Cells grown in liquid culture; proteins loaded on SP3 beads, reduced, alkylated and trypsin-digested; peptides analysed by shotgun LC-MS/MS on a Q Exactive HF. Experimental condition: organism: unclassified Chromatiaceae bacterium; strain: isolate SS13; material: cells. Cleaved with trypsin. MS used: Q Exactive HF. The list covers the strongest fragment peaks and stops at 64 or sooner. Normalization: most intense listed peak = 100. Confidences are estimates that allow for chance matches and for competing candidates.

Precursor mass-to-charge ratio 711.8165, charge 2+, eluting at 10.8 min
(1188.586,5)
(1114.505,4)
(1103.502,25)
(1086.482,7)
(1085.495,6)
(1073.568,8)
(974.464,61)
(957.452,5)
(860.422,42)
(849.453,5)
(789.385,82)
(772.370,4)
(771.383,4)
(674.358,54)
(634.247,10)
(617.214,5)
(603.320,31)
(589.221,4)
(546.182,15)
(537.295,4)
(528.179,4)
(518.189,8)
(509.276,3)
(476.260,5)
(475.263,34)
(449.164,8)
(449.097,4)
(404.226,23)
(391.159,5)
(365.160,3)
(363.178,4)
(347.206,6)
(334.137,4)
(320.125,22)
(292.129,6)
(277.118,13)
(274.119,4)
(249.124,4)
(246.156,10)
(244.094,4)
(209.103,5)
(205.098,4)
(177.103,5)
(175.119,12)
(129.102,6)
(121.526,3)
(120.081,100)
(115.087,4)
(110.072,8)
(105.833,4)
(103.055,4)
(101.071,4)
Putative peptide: DGFENAN[+0.9840]AQAGTAR
Est. probability: 0.99
Molecular formula: C57H87N19O24
Error: +0.9 ppm
Cleavages seen: 11 of 13
Stretches of unproven order: D1-F3
Assigned peaks: 101.07 [Q immonium] | 120.08 [F immonium] | 175.12 [y1] | 177.10 [int GF-CO] | 205.10 [int GF] | 244.09 [int EN] | 246.16 [y2] | 249.12 [int FE-CO] | 277.12 [int FE] | 292.13 [a3] | 320.13 [b3] | 334.14 [int GFE] | 347.21 [y3] | 391.16 [int FEN] | 404.23 [y4] | 449.16 [b4] | 475.26 [y5] | 546.18 [b5-NH3] | 603.32 [y6] | 634.25 [b6] | 674.36 [y7] | 789.39 [y8] | 860.42 [y9] | 974.46 [y10] | 1085.50 [y11-H2O] | 1086.48 [y11-NH3] | 1103.50 [y11]